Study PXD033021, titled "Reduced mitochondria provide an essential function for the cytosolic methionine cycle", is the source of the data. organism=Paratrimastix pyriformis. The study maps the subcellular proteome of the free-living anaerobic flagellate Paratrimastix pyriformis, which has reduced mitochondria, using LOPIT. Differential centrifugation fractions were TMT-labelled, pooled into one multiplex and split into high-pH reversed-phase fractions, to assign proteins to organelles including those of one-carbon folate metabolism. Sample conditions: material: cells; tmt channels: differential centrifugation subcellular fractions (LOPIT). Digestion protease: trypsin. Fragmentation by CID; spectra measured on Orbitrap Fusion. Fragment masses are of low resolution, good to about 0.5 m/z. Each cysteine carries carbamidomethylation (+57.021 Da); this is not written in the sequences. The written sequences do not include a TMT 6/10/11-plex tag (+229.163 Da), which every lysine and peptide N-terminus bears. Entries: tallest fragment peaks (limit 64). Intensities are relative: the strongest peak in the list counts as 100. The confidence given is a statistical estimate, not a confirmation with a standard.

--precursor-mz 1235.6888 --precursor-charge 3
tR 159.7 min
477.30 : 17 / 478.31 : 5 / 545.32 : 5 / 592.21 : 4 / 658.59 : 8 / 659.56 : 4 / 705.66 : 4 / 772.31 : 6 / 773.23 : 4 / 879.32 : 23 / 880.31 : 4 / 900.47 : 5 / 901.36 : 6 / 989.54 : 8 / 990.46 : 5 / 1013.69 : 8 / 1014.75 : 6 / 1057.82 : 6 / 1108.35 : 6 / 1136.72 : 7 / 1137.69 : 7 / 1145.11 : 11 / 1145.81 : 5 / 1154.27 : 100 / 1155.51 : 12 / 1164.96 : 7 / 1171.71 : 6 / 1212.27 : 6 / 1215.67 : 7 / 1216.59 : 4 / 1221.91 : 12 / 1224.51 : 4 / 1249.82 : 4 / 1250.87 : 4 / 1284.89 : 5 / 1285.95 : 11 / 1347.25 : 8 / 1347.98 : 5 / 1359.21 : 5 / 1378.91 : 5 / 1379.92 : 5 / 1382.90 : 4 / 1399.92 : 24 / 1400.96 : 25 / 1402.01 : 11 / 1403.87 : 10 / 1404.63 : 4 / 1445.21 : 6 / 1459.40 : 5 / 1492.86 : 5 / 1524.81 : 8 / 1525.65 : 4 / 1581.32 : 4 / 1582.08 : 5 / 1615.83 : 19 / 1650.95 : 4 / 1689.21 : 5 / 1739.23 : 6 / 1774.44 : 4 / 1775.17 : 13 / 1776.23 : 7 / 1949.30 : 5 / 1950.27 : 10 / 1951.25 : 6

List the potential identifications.
TTLLNQLGTIDKPTTGTIELFGNIIDSQSR (99%)

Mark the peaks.
477.30	y4
592.21	y5
989.54	y9
1136.72	y10
1249.82	y11
1524.81	y26²⁺
545.32	b3
658.59	b4
900.47	b6
1013.69	b7
1171.71	b9
1284.89	b10
1399.92	b11
1382.90	b11-NH3
1739.23	b12-H2O
879.32	b12²⁺ or y22³⁺
1145.11	y19-H2O²⁺ or y19-NH3²⁺
478.31	y4+i
659.56	b4+i
990.46	y9+i
1014.75	b7+i
1400.96	b11+i

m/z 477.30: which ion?
m/z 477.30: y4, the last 4 residues (SQSR), charge 1+.

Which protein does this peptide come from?
ABC transporter H family member 2 (PAPYR_9321, A0ABQ8UCT6), residues 96 to 125.

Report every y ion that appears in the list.
y4, y5, y9, y10, y11 and y26.

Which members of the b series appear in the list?
b3, b4, b6, b7, b9, b10 and b11.